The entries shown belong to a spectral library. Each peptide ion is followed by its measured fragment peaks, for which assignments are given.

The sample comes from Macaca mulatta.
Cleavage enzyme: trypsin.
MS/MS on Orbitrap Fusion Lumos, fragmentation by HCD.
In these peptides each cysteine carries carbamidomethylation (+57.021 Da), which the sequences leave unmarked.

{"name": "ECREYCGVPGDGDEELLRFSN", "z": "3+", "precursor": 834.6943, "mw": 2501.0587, "productMz": [169.134, 176.108, 178.205, 178.226, 189.086, 197.129, 204.086, 215.139, 217.082, 221.127, 226.154, 243.135, 270.109, 280.168, 418.833, 421.755, 429.285, 442.158, 464.178, 513.706, 523.263, 571.201, 576.351, 600.289, 615.335, 636.351, 658.813, 700.240, 713.400, 715.844, 716.325, 724.838, 749.432, 828.437, 837.450, 856.387, 878.467, 898.344, 925.386, 927.348, 937.318, 955.342, 1007.522, 1023.438, 1025.437, 1026.414, 1028.407, 1029.555, 1054.410, 1068.967, 1122.533, 1123.502, 1179.566, 1201.133, 1228.685, 1229.657, 1272.575, 1295.595, 1334.582, 1351.619, 1424.810, 1430.694, 1431.645, 1448.669], "abundance": [9, 8, 32, 11, 9, 9, 12, 42, 14, 8, 7, 24, 17, 9, 6, 6, 11, 20, 6, 10, 18, 8, 8, 6, 7, 15, 8, 7, 9, 8, 26, 66, 14, 15, 15, 8, 14, 7, 10, 7, 9, 52, 19, 12, 7, 97, 11, 8, 100, 10, 16, 8, 21, 7, 9, 9, 7, 10, 8, 24, 12, 8, 31, 77], "ann": ["int VP-CO", "", "", "", "", "int VP", "", "int EL-CO", "", "", "", "int EL", "int PGD", "", "", "", "", "int PGDGD", "", "", "y4", "int PGDGDE", "", "", "", "y5", "", "", "", "", "y13-NH3++", "y13++", "y6", "", "", "", "y7", "", "", "a7", "", "b7", "y8", "", "", "a8", "", "", "b8", "", "", "", "y10", "", "", "", "", "", "y12-NH3", "y12", "", "", "y13-NH3", "y13"]}
Estimated confidence: 0.99

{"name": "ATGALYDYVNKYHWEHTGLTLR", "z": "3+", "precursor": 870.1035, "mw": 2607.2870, "productMz": [173.092, 175.119, 178.220, 212.103, 230.114, 242.151, 243.144, 273.156, 283.140, 301.151, 343.199, 369.215, 386.241, 389.250, 392.185, 396.224, 414.234, 442.161, 459.305, 556.792, 559.358, 603.323, 625.326, 638.814, 660.406, 661.378, 706.853, 770.053, 770.904, 774.439, 783.358, 793.729, 797.465, 812.741, 827.928, 844.431, 846.422, 864.447, 877.461, 919.499, 920.426, 921.514, 926.506, 946.432, 958.995, 983.533, 1007.997, 1016.505, 1033.558, 1068.582, 1089.532, 1097.595, 1098.042, 1112.585, 1154.581, 1190.604, 1202.602, 1205.635, 1218.611, 1249.644, 1368.713, 1412.706, 1540.799, 1654.847], "abundance": [11, 15, 15, 58, 27, 9, 9, 28, 7, 45, 11, 9, 14, 7, 10, 13, 16, 10, 15, 7, 15, 7, 9, 8, 20, 9, 6, 14, 11, 7, 7, 7, 34, 14, 23, 7, 7, 11, 21, 7, 6, 14, 38, 9, 47, 11, 13, 69, 11, 20, 15, 7, 100, 50, 46, 10, 17, 11, 29, 57, 9, 38, 10, 11], "ann": ["b2", "y1", "", "b3-H2O", "b3", "int GAL", "int NK", "a4", "b4-H2O", "b4", "int TGAL", "", "a5", "y3", "int LYD", "b5-H2O", "b5", "int YDY", "", "y9++", "y5", "", "y10++", "", "y6", "", "y11++", "", "y12++", "", "", "y19+++", "y7", "y20+++", "y13++", "", "y21+++", "", "y14++", "", "", "", "y8", "", "y15++", "", "y16-NH3++", "y16++", "", "", "y17-NH3++", "", "y17++", "y9", "y18++", "", "", "", "y20++", "y10", "", "y11", "y12", "y13"]}
Estimated confidence: 0.99